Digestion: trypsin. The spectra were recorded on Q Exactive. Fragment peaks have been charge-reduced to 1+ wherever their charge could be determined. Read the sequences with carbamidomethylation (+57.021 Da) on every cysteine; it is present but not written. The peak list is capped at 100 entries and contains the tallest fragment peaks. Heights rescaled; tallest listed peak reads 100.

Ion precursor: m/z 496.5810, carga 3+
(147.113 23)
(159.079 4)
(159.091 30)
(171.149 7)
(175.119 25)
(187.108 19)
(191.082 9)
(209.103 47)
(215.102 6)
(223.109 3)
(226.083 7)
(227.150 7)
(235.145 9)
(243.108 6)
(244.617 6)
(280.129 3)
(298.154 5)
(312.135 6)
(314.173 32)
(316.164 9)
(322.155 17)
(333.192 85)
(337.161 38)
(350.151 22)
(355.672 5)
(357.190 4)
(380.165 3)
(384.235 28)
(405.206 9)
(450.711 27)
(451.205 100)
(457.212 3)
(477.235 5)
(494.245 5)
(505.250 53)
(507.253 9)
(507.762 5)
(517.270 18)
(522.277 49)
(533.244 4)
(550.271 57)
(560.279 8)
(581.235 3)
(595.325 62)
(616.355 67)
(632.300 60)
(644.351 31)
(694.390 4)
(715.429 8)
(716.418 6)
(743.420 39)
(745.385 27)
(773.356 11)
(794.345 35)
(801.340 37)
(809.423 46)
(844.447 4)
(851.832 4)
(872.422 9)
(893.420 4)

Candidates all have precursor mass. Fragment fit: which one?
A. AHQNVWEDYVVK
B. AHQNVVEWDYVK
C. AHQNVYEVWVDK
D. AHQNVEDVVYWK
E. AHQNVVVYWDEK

Option: D; peptide: AHQNVEDVVYWK. Looking at matched b and y ions, we get 5 for A, 5 for B, 5 for C, 12 for D and 5 for E.

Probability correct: 99%
Labelled peaks: 147.113 y1; 333.192 y2; 595.325 y4; 694.390 y5; 809.423 y6; 405.206 y6++; 209.103 b2; 337.161 b3; 451.205 b4; 550.271 b5; 794.345 b7; 893.420 b8; 316.164 y2-NH3; 533.244 b5-NH3; 522.277 a5; 187.108 int DV-CO; 215.102 int DV; 243.108 int QN; 314.173 int DVV; 322.155 int YW-CO; 350.151 int YW; 380.165 int HQN; 477.235 int DVVY; 159.091 imm. W